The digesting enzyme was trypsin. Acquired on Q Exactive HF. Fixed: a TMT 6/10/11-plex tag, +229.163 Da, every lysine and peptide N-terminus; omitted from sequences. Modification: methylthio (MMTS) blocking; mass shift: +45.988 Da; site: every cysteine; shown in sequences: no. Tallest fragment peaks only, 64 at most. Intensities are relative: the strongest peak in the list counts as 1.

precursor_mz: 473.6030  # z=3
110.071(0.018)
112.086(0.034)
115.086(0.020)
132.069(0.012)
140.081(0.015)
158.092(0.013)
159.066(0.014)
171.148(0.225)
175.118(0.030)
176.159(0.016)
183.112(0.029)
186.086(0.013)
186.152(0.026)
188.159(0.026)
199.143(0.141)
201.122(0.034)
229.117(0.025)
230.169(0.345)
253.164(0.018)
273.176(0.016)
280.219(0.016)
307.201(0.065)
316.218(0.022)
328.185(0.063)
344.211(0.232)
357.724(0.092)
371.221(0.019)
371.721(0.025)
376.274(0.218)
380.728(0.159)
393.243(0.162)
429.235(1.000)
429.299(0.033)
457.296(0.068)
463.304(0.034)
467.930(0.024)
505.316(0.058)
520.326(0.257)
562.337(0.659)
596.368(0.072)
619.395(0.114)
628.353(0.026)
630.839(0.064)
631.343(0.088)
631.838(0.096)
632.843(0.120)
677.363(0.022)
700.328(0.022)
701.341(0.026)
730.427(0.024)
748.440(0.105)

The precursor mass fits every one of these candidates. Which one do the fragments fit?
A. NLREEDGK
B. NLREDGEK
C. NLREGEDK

The answer is B. Series b and y, matched ions: 6 for A, 10 for B and 6 for C.

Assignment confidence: 99%
Annotation: 112.086 = imm(R-NH3), 230.169 = tag ion, 253.164 = y2(2+), 307.201 = b3(2+), 316.218 = a1, 344.211 = b1, 371.721 = b4(2+), 376.274 = y1, 429.235 = b5(2+), 429.299 = a2, 457.296 = b2, 467.930 = prec-NH3(3+), 505.316 = y2, 562.337 = y3, 596.368 = b3-NH3, 677.363 = y4